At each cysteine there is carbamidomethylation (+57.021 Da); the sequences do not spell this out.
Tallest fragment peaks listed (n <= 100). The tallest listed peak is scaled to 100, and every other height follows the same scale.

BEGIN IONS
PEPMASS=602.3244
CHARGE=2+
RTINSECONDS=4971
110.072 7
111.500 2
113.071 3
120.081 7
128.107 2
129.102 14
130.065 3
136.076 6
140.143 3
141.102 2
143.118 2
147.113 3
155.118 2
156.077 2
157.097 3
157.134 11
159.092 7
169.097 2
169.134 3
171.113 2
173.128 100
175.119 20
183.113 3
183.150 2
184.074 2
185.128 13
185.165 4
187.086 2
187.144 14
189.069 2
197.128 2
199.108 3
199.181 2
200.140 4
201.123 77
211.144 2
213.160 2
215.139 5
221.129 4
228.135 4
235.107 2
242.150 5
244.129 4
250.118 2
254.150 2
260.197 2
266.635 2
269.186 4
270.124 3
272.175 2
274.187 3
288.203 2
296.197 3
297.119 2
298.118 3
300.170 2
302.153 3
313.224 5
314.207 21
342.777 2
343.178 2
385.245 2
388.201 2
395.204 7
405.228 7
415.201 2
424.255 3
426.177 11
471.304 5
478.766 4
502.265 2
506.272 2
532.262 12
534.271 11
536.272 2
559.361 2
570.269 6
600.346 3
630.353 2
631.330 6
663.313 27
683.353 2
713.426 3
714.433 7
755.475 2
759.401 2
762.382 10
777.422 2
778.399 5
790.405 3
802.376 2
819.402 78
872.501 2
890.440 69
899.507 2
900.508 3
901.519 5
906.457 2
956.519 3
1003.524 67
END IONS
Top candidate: TVLAGVEEMVR
Match probability: 99%
Monoisotopic mass: 1202.6329 Da
Share of listed intensity explained: 69%
Bonds covered: 9 of 10
Species: Phaffia rhodozyma
Precursor neutral mass: 1202.634 Da
Cleavage: one end was not made by the enzyme
Stretches of unproven order: T1-V2
Fragment annotation:
173.128: a2+
819.402: y7+
201.123: b2+
890.440: y8+
1003.524: y9+
663.313: y5+
314.207: b3+
175.119: y1+
129.102: int. GV-CO
185.128: int. LA
157.134: int. LA-CO
534.271: y4+
762.382: y6+
405.228: y3+
242.150: int. LAG
228.135: int. AGV
185.165: int. VL-CO
157.097: int. GV
296.197: b3-H2O+
274.187: y2+
424.255: b5-H2O+
183.113: b2-H2O+
385.245: b4+
213.160: int. VL
502.265: y9++
388.201: y3-NH3+
802.376: y7-NH3+

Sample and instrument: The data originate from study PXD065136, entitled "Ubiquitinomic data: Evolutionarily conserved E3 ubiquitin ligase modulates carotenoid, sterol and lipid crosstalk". This one is from Phaffia rhodozyma. Proteins were extracted from 12 h cultures in urea buffer, alkylated with iodoacetamide, digested with trypsin and desalted on C18. K-ε-GG peptides were enriched by antibody. Analysis used nanoLC C18 on a Q Exactive HF-X in positive mode, DDA top20 with HCD. The digest was prepared with trypsin. The mass spectrometer used was Q Exactive HF-X, with HCD as the fragmentation method.